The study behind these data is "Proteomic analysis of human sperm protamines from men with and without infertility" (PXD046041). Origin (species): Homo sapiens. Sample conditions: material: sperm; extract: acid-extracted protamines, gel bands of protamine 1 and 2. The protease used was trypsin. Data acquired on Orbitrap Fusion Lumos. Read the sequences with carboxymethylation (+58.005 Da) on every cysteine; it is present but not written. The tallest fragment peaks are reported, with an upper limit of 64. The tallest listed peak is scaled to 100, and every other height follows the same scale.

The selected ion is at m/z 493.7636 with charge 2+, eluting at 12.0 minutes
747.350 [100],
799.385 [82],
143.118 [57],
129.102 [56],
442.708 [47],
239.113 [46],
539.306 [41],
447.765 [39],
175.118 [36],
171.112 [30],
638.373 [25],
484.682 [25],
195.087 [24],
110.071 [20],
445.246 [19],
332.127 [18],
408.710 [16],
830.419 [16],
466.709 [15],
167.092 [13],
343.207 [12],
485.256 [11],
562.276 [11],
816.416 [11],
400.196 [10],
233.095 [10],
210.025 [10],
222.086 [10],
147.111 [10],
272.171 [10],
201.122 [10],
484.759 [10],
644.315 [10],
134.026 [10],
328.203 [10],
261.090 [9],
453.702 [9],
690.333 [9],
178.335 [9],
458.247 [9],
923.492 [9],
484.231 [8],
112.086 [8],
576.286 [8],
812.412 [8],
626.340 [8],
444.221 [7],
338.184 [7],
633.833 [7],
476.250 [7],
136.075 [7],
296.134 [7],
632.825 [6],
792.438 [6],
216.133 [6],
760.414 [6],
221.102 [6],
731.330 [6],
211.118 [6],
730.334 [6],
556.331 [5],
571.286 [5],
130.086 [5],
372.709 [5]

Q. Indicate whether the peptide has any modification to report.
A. None.

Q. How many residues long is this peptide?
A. The peptide is 9 residues long.

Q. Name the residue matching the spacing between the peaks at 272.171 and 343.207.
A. The observed gap, 71.036, agrees with the residue mass of alanine (A), 71.037.

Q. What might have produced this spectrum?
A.
1. AVCVGRAPR [firm]

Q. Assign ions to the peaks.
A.
y(1) +R 175.118
y(2) +P 272.171
y(3) +A 343.207
y(5) +GR 556.331
y(6)++ +V 328.203
y(7) +C 816.416
y(7)++ 408.710
y(8)++ +V 458.247
b(2) +AV 171.112
b(3) +C 332.127
b(6) +VGR 644.315
b(8) +AP 812.412
y(5)-NH3 539.306
y(6)-NH3 638.373
y(7)-NH3 799.385
y(7)-NH3++ 400.196
a(2) 143.118
prec-H2O++ 484.759
imm(R-NH3) 112.086
prec-H2O++ isotope 485.256